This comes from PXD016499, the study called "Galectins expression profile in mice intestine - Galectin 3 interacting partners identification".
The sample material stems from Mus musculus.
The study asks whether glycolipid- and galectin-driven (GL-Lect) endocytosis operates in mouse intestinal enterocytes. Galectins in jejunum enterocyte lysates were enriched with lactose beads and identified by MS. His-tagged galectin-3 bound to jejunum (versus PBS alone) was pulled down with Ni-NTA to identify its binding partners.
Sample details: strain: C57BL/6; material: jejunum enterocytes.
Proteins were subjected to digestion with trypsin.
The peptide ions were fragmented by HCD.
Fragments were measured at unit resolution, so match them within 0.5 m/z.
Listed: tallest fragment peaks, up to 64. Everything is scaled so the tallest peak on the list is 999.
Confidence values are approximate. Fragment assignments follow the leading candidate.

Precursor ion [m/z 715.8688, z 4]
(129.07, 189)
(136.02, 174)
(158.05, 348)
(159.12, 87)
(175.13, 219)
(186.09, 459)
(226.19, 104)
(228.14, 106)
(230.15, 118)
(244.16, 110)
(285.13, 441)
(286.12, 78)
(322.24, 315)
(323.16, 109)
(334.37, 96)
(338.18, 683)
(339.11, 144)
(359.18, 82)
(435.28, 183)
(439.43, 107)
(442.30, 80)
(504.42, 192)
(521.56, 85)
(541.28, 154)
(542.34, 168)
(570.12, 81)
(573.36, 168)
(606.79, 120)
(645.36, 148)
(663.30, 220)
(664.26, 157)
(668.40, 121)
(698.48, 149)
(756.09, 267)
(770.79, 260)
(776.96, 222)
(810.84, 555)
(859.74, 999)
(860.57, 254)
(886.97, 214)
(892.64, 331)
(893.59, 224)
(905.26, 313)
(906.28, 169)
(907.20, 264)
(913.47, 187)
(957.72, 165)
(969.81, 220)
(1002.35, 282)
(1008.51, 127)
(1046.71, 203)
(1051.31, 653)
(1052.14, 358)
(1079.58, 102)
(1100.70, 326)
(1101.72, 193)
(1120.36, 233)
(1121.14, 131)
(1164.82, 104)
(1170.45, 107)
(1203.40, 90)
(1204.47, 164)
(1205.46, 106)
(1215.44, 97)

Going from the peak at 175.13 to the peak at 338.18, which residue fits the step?
The residue matching the gap of 163.05 is tyrosine (Y), residue mass 163.06.

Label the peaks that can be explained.
175.13	y1
338.18	y2
663.30	y5
542.34	y8++
756.09	y12++
504.42	y12+++
905.26	y15++
969.81	y16++
1051.31	y17++
1100.70	y18++
1164.82	y19++
776.96	y19+++
1215.44	y20++
859.74	y21+++
892.64	y22+++
186.09	b2
285.13	b3
645.36	y5-H2O
158.05	a2
810.84	y20+++ or y13-H2O++
136.02	Imm-Y

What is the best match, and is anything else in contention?
NAVFTQVYEGLKPSDKYEKPLDYR, 0.99

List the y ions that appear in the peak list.
y1, y2, y5, y8, y12, y15, y16, y17, y18, y19, y20, y21 and y22.

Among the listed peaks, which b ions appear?
b2 and b3.

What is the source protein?
E3 ubiquitin-protein ligase HECTD3 (Hectd3, Q3U487), residues 496 to 519.